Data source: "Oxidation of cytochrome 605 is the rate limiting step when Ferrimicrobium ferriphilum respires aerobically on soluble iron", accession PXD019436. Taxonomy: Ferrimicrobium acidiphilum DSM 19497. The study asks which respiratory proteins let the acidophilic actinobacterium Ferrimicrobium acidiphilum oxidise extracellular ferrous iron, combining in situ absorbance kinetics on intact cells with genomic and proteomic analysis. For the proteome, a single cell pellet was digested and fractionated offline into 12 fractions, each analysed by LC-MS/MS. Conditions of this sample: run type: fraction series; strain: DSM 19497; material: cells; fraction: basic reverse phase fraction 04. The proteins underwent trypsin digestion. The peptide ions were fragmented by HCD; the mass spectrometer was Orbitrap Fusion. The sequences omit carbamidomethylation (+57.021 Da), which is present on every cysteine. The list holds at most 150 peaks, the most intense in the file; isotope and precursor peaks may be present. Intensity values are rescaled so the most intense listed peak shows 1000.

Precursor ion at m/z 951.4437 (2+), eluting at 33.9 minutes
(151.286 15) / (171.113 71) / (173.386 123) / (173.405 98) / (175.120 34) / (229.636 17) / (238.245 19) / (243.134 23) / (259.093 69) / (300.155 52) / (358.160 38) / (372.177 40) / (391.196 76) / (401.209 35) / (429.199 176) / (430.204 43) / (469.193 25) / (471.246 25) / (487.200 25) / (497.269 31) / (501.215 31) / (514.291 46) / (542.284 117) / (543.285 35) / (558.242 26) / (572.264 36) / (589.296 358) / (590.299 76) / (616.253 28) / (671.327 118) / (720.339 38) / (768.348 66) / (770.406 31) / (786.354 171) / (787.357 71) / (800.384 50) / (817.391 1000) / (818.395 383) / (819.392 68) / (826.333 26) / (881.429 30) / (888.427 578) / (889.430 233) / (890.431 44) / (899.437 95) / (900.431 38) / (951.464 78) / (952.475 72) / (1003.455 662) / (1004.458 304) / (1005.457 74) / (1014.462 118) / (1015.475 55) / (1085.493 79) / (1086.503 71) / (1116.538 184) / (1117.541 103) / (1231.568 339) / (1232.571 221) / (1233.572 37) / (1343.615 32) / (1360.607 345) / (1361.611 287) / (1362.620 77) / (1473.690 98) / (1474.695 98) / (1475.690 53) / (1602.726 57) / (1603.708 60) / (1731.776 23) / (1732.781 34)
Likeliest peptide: AVEELEDLDAPMPTSQ(+0.98)R [fairly confident, 95%]
Mods: deamidation on Q16
Elemental formula: C79H128N20O32S
Calculated monoisotopic mass: 1900.8724 Da
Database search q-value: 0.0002
Source protein: Glutamate decarboxylase (gadB, A0A0D8FW59)
Protein positions: 444-460
Taxon: Ferrimicrobium acidiphilum
Observed mass: 1900.873 Da
Marked peaks: 171.113 is b(2) | 175.120 is y(1) | 243.134 is internal EL | 259.093 is internal EE | 300.155 is b(3) | 358.160 is internal VEE | 372.177 is internal EEL | 391.196 is y(3) | 429.199 is b(4) | 430.204 is b(4) isotope | 471.246 is internal VEEL | 514.291 is a(5) | 542.284 is b(5) | 543.285 is b(5) isotope | 572.264 is y(5)-NH3 | 589.296 is y(5) | 590.299 is y(5) isotope | 671.327 is b(6) | 720.339 is y(6) | 768.348 is b(7)-H2O | 786.354 is b(7) | 787.357 is b(7) isotope | 817.391 is y(7) | 818.395 is y(7) isotope | 819.392 is y(7) 2nd isotope | 881.429 is b(8)-H2O | 888.427 is y(8) | 889.430 is y(8) isotope | 890.431 is y(8) 2nd isotope | 899.437 is b(8) | 1003.455 is y(9) | 1004.458 is y(9) isotope | 1005.457 is y(9) 2nd isotope | 1014.462 is b(9) | 1085.493 is b(10) | 1086.503 is b(10) isotope | 1116.538 is y(10) | 1117.541 is y(10) isotope | 1231.568 is y(11) | 1232.571 is y(11) isotope | 1233.572 is y(11) 2nd isotope | 1360.607 is y(12) | 1361.611 is y(12) isotope | 1362.620 is y(12) 2nd isotope | 1473.690 is y(13) | 1474.695 is y(13) isotope | 1475.690 is y(13) 2nd isotope | 1602.726 is y(14) | 1731.776 is y(15) | 1732.781 is y(15) isotope